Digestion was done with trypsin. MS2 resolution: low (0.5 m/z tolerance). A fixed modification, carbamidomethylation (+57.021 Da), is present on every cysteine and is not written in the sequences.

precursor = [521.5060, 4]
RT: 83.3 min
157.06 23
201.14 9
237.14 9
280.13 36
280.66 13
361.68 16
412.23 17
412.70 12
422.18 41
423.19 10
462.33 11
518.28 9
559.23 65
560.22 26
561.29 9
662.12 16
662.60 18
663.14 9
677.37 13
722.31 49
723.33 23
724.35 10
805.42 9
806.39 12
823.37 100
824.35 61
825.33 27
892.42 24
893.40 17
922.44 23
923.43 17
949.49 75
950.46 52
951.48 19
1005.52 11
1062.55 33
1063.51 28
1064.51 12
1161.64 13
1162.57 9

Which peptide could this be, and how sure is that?
VGSQYRLEDIVTYHCSR
Est. probability: 99%

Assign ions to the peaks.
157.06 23 b2
201.14 9 ?
237.14 9 ?
280.13 36 y4(2+)
280.66 13 ?
361.68 16 y5(2+)
412.23 17 y6(2+)
412.70 12 ?
422.18 41 y3
423.19 10 y3 M+1
462.33 11 ?
518.28 9 y8(2+) or b5-NH3
559.23 65 y4
560.22 26 y4 M+1
561.29 9 ?
662.12 16 y16(3+)
662.60 18 ?
663.14 9 ?
677.37 13 ?
722.31 49 y5
723.33 23 y5 M+1
724.35 10 ?
805.42 9 y6-H2O
806.39 12 y6-NH3
823.37 100 y6
824.35 61 y6 M+1
825.33 27 ?
892.42 24 ?
893.40 17 ?
922.44 23 y7
923.43 17 ?
949.49 75 ?
950.46 52 ?
951.48 19 ?
1005.52 11 ?
1062.55 33 ?
1063.51 28 ?
1064.51 12 ?
1161.64 13 b10
1162.57 9 b10 M+1

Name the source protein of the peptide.
Complement factor B (Cfb, P04186), residues 174 to 190; it is shared, with other genes numbering 1.

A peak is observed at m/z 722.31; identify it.
The peak at m/z 722.31 is assigned to y5, which represents the last 5 residues (YHCSR), charge 1+.